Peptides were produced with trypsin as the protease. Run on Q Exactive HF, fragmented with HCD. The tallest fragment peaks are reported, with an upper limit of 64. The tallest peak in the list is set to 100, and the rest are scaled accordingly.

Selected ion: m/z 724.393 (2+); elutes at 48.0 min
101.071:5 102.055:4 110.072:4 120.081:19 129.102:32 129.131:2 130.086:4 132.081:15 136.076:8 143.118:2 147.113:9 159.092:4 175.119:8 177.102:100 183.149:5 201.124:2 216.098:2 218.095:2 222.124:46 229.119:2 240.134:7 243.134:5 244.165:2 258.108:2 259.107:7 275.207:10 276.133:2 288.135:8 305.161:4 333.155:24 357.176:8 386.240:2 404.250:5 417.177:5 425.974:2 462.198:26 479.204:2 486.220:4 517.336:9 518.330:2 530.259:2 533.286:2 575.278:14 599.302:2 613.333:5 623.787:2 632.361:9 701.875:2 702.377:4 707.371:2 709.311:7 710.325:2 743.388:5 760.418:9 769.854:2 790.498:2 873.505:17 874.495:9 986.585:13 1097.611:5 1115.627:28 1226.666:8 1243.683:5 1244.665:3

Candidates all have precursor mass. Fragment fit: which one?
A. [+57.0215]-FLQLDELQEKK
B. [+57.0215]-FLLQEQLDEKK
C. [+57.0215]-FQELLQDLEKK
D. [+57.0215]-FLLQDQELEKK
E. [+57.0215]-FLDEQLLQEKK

C, sequence [+57.0215]-FQELLQDLEKK. Count the b and y ions that match: 4 for A, 6 for B, 13 for C, 5 for D and 4 for E.

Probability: 0.90
Ions assigned:
| m/z | ion |
|---|---|
| 147.113 | y1 |
| 275.207 | y2 |
| 404.250 | y3 |
| 517.336 | y4 |
| 632.361 | y5 |
| 760.418 | y6 |
| 873.505 | y7 |
| 986.585 | y8 |
| 1115.627 | y9 |
| 1243.683 | y10 |
| 333.155 | b2 |
| 462.198 | b3 |
| 575.278 | b4 |
| 129.102 | y1-H2O |
| 130.086 | y1-NH3 |
| 386.240 | y3-H2O |
| 743.388 | y6-NH3 |
| 1097.611 | y9-H2O |
| 1226.666 | y10-NH3 |
| 177.102 | a1 |
| 305.161 | a2 |
| 201.124 | internal DL-CO |
| 229.119 | internal DL |
| 243.134 | internal EL |
| 258.108 | internal QE |
| 357.176 | internal LQD |
| 486.220 | internal QDLE |
| 101.071 | Q immonium |
| 102.055 | E immonium |
| 120.081 | F immonium |